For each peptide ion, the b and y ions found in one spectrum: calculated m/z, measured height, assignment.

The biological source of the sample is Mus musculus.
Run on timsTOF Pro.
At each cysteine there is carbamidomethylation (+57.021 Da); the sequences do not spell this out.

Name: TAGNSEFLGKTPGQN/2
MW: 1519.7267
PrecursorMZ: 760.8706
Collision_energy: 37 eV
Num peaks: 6
415.194 768 y4
644.336 645 y6
701.358 999 y7
707.299 369 b7
814.442 307 y8
961.510 661 y9

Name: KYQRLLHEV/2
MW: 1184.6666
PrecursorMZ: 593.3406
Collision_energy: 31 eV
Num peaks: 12
384.188 999 y3
420.224 212 b3
497.272 176 y4
576.325 343 b4
610.356 109 y5
689.409 145 b5
766.457 181 y6
802.493 561 b6
894.516 463 y7
939.552 170 b7
1057.579 246 y8
1068.595 140 b8

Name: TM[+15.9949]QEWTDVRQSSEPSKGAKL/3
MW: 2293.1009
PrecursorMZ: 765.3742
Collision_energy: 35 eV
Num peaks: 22
377.149 738 b3
388.255 484 y4
506.192 516 b4
582.261 246 b9++
644.354 531 y12++
646.290 380 b10++
692.271 738 b5
693.889 999 y13++
700.435 341 y7
751.402 491 y14++
793.319 309 b6
797.844 555 b13++
801.926 484 y15++
889.886 611 b15++
894.966 745 y16++
908.345 214 b7
916.510 365 y9
959.487 420 y17++
1003.542 333 y10
1017.963 317 b18++
1023.516 706 y18++
1097.034 460 y19++

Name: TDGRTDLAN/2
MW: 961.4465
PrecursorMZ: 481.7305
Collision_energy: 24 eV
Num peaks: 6
430.204 645 b4
531.252 873 b5
646.279 721 b6
746.379 632 y7
759.363 999 b7
830.400 898 b8

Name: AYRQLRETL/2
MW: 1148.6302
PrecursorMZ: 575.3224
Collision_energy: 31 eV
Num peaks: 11
362.192 245 y3
391.209 443 b3
518.293 642 y4
519.267 347 b4
631.377 367 y5
632.352 329 b5
759.436 999 y6
788.453 54 b6
915.537 138 y7
1018.543 97 b8
1078.600 51 y8

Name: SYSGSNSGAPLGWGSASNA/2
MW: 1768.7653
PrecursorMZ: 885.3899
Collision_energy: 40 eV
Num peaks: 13
362.167 639 y4
395.156 573 b4
449.199 666 y5
506.221 373 y6
596.231 413 b6
683.263 653 b7
692.300 519 y7
749.321 240 y8
811.322 253 b9
908.374 693 b10
959.458 999 y10
1021.458 480 b11
1078.480 653 b12

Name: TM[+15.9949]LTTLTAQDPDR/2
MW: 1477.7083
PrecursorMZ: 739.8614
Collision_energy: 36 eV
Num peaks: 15
362.174 401 b3
387.199 753 y3
463.222 436 b4
502.226 760 y4
564.270 302 b5
630.284 443 y5
677.354 563 b6
701.321 570 y6
778.402 70 b7
802.369 999 y7
849.439 190 b8
915.453 788 y8
977.497 169 b9
1016.501 500 y9
1092.524 162 b10

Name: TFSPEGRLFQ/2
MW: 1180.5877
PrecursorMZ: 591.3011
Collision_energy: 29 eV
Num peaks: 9
336.155 872 b3
563.330 744 y4
749.394 531 y6
775.373 404 b7
846.447 542 y7
888.457 96 b8
933.479 999 y8
1035.526 414 b9
1080.547 266 y9

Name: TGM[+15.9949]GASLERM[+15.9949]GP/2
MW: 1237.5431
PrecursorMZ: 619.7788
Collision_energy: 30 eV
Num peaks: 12
306.112 677 b3
363.133 544 b4
434.170 655 b5
476.229 744 y4
521.202 511 b6
605.271 488 y5
634.286 999 b7
718.355 588 y6
763.329 455 b8
805.387 466 y7
876.424 611 y8
933.446 655 y9